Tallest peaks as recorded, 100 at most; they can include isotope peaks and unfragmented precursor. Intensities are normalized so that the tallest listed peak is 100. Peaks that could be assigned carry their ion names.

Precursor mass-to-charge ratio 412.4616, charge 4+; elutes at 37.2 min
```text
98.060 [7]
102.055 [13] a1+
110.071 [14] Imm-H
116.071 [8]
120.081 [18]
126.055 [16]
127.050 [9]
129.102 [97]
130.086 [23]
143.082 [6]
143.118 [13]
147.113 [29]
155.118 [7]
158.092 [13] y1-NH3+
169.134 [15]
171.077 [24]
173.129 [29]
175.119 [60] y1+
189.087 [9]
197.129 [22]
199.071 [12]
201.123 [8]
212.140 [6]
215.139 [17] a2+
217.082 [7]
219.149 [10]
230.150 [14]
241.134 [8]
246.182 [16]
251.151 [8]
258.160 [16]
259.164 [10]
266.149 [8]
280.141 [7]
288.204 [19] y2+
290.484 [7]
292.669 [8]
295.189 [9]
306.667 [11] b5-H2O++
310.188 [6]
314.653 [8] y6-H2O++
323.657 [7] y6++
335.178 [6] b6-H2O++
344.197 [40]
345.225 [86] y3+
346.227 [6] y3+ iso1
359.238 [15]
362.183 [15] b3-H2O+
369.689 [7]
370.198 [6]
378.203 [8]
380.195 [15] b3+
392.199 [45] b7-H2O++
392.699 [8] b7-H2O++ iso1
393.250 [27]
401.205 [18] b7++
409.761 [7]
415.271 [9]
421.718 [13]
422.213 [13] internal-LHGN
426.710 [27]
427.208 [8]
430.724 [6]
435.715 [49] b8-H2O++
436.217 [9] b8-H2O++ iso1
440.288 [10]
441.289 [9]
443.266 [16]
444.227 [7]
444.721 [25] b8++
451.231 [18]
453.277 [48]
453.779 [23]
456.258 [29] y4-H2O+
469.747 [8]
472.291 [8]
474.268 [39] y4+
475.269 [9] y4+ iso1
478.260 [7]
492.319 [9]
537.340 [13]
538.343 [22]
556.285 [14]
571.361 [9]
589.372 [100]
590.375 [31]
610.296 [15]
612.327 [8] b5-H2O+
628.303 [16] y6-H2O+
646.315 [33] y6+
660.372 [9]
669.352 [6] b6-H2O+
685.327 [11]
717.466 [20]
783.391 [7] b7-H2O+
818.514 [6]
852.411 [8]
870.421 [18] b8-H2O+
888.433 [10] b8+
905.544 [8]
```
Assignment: ELHLHGNSIGDEGIR
Estimated confidence: very strong, 99%
Close rivals: none in contention
Chemical formula: C69H111N23O24 | Theoretical neutral mass: 1645.8172 Da | Share of listed intensity explained: 36% | Order taken from the database: E1-H3, L4-N7, G10-D11

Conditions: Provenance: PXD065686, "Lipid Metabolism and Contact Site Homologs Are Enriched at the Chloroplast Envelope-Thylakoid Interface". Derived from Lathyrus oleraceus. The sample: material: chloroplast membrane fraction; extract: sucrose gradient membrane fraction, in-gel tryptic digest. The proteins were cleaved with trypsin. Source instrument: Orbitrap Eclipse.